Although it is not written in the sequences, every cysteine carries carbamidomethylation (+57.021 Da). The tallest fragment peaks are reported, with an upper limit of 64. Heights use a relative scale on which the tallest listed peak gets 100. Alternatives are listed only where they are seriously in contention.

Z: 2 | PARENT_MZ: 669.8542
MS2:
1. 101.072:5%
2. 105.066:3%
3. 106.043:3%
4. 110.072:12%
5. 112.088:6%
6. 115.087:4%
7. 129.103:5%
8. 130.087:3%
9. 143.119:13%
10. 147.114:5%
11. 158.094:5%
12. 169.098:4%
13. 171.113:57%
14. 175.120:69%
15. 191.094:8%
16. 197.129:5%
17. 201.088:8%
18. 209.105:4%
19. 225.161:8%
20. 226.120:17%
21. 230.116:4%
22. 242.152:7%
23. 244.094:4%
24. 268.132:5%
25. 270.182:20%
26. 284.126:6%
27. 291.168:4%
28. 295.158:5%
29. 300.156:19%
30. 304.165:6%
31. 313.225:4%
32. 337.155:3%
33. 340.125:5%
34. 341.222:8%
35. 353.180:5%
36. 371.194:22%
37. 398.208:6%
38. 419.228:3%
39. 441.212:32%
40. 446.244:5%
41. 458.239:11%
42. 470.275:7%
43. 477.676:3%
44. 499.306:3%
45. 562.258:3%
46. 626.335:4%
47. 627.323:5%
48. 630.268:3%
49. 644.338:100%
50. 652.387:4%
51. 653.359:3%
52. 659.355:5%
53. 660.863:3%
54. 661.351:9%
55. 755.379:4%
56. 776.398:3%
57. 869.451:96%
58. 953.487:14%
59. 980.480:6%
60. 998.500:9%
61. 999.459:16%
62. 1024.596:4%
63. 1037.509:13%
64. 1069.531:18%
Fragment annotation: 101.072 is imm. Q | 129.103 is y1-H2O | 130.087 is y1-NH3 | 143.119 is a2 | 147.114 is y1 | 171.113 is b2 | 201.088 is int. AE | 226.120 is int. PQ | 242.152 is int. AVA | 270.182 is b3 | 291.168 is y3 | 300.156 is int. VAE | 313.225 is a4 | 341.222 is b4 | 371.194 is int. AVAE | 419.228 is y4 | 441.212 is int. PGAQS | 626.335 is y7-H2O | 644.338 is y7 | 661.351 is parent-NH3²⁺ | 755.379 is y8-NH3 | 869.451 is y9 | 980.480 is y10-H2O | 998.500 is y10 | 1069.531 is y11
Putative peptide: VAVAEPQPGAQSGK [confident, 99%]
PTMs: none
Elemental formula: C57H95N17O20
Calculated monoisotopic mass: 1337.6939 Da
Precursor mass error: -0.1 ppm
Explained intensity: 63%
Bond coverage: 8 of 13
Order not fixed by the main ion series: V1-A2, P6-Q7, P8-A10, S12-G13

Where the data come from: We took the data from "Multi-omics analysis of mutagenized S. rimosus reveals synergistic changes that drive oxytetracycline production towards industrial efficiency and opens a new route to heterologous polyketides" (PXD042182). Species sampled: Streptomyces rimosus subsp. rimosus. Conditions of this sample: material: cells. Digestion was done with trypsin. Instrument: Q Exactive HF. Fragment peaks have been charge-reduced to 1+ wherever their charge could be determined.